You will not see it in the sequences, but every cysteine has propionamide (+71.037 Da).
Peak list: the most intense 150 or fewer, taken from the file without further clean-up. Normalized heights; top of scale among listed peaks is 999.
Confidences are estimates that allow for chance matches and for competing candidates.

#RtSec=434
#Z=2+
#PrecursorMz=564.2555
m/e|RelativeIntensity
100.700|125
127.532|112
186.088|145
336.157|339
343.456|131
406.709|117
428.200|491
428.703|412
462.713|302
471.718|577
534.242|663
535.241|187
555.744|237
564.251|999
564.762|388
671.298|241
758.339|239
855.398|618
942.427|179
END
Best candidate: ANSPSHGGMGRG (fairly high, 90%)
Mods: none
Elemental formula: C43H70N18O16S
Precursor error: +2.4 ppm
Intensity explained: 71%
Backbone bonds with an ion: 5 of 11
Protein match: Predicted Fe-Mo cluster-binding protein, NifX family (SAMN02745219_02244, A0A1M6I8A3)
Residues: 112-123
Precursor neutral mass: 1126.496 Da
Ion assignments: y(6) (534.242); y(7) (671.298); y(7)(2+) (336.157); y(8) (758.339); y(9) (855.398); y(9)(2+) (428.200); y(10) (942.427); y(10)(2+) (471.718); b(2) (186.088); y(10)-H2O(2+) (462.713); parent-NH3(2+) (555.744); y(9)(2+) M+1 (428.703); y(6) M+1 (535.241)

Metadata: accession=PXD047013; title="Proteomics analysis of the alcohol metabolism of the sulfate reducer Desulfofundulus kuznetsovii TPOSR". Origin (species): Desulfofundulus sp. TPOSR. Sample conditions: strain: TPOSR (DSM 110707); genome: GCF_011393055.1; material: cells; treatment: lactate (20 mM) as electron donor; time: mid-exponential phase. Peptides were produced with trypsin as the protease. Data were collected with HCD fragmentation on Orbitrap Exploris 480.